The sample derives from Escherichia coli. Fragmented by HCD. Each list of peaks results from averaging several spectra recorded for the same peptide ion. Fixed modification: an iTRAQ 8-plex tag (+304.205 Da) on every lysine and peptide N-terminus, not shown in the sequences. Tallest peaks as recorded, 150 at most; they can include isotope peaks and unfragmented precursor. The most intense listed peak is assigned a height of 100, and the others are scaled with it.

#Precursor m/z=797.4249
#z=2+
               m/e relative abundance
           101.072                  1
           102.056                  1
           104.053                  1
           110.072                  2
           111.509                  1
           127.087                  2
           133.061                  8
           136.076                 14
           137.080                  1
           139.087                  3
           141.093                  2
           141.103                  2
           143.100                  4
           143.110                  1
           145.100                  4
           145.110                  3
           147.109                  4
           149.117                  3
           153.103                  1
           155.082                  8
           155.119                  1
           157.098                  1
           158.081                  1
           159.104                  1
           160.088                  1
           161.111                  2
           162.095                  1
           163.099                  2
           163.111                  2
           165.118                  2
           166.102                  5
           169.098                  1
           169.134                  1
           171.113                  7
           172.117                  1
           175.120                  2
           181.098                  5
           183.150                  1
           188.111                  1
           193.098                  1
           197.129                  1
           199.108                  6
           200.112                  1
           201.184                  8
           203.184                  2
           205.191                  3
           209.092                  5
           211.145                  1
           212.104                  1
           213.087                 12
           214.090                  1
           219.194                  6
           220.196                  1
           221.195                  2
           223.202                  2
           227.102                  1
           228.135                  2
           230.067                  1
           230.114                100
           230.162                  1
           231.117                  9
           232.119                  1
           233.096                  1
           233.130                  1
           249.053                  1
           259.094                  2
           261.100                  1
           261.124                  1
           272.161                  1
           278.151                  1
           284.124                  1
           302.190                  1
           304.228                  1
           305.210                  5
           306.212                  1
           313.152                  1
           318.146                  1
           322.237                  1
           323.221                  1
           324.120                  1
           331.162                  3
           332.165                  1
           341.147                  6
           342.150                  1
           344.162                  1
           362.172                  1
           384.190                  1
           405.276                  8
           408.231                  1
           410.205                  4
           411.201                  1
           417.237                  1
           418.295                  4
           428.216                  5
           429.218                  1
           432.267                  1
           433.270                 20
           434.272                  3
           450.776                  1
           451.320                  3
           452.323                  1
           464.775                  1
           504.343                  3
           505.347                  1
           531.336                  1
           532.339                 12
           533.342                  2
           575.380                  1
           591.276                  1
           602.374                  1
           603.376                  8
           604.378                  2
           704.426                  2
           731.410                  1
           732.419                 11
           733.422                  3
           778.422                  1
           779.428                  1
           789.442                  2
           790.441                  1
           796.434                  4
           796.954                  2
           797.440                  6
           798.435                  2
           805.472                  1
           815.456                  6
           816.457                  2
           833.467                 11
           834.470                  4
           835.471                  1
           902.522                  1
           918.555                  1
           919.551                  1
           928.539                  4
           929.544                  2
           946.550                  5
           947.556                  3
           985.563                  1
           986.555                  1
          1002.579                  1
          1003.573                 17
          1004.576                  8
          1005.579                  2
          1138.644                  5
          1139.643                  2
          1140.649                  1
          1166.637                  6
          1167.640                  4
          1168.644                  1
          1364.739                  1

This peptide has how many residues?
Residues: 12.

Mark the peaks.
101.072 → imm Q
102.056 → imm E
133.061 → y1
136.076 → imm Y
137.080 → imm Y iso1
171.113 → internal-VA
172.117 → internal-VA iso1
181.098 → internal-PT-H2O
199.108 → internal-PT
200.112 → internal-PT iso1
212.104 → y2-H2O
213.087 → y2-NH3
214.090 → y2-NH3 iso1
230.114 → y2
231.117 → y2 iso1
232.119 → y2 iso2
233.130 → internal-YP-CO
261.124 → internal-YP
272.161 → internal-TIG
305.210 → cleaved tag
306.212 → cleaved tag iso1
313.152 → y3-H2O
318.146 → internal-GYP
331.162 → y3
332.165 → y3 iso1
344.162 → internal-YPT-H2O
362.172 → internal-YPT
405.276 → a1
410.205 → y4-H2O
411.201 → y4-H2O iso1
428.216 → y4
429.218 → y4 iso1
433.270 → b1
434.272 → b1 iso1
504.343 → a2
505.347 → a2 iso1
532.339 → b2
533.342 → b2 iso1
575.380 → a3
591.276 → y5
603.376 → b3
604.378 → b3 iso1
704.426 → a4
732.419 → b4
733.422 → b4 iso1
805.472 → a5
815.456 → b5-H2O
816.457 → b5-H2O iso1
833.467 → b5
834.470 → b5 iso1
835.471 → b5 iso2
918.555 → a6
919.551 → a6 iso1
928.539 → b6-H2O
929.544 → b6-H2O iso1
946.550 → b6
947.556 → b6 iso1
985.563 → b7-H2O
986.555 → b7-H2O iso1
1003.573 → b7
1004.576 → b7 iso1
1005.579 → b7 iso2
1138.644 → a8
1139.643 → a8 iso1
1140.649 → a8 iso2
1166.637 → b8
1167.640 → b8 iso1
1168.644 → b8 iso2
1364.739 → b10

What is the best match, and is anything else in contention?
* QVAETIGYPTPN: almost certain, 99%

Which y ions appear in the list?
y1, y2, y3, y4 and y5.

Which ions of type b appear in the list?
b1, b2, b3, b4, b5, b6, b7, b8 and b10.